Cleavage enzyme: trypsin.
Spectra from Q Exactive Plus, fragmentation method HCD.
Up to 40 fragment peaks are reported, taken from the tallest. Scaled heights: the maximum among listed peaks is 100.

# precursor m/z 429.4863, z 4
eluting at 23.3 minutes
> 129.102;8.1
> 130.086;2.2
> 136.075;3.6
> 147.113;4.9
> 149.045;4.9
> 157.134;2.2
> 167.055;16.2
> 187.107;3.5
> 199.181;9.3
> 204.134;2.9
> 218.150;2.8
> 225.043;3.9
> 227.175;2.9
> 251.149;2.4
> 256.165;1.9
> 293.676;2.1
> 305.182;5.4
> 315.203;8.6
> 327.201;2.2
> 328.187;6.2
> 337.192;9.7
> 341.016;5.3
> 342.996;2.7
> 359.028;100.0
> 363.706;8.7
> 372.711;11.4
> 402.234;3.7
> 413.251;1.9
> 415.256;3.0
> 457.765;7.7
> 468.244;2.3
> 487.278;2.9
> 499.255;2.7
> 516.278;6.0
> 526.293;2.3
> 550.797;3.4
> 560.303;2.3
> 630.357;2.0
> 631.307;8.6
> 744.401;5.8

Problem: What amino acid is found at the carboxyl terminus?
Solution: Lysine (K)

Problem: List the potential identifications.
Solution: HLVHVSAIGADVNSPAK
P(correct): 0.99
Competing matches: nothing close

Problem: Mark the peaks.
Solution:
ion	m/z
y1-H2O	129.102
y1-NH3	130.086
y1	147.113
y2	218.150
b2	251.149
b5++	293.676
y3	315.203
b6-H2O++	328.187
b6++	337.192
b7-H2O++	363.706
b7++	372.711
y4	402.234
b9++	457.765
b4	487.278
y5-NH3	499.255
y5	516.278
b11++	550.797

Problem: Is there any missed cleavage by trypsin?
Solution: Missed sites: 0.

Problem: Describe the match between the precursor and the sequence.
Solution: Expected m/z 429.4863; deviation -0.1 ppm.

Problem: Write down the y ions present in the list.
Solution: y1, y2, y3, y4 and y5.

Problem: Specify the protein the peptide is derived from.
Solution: NADH-ubiquinone oxidoreductase subunit (CCNA_03718, A0A0H3CCA7), residues 111 to 127.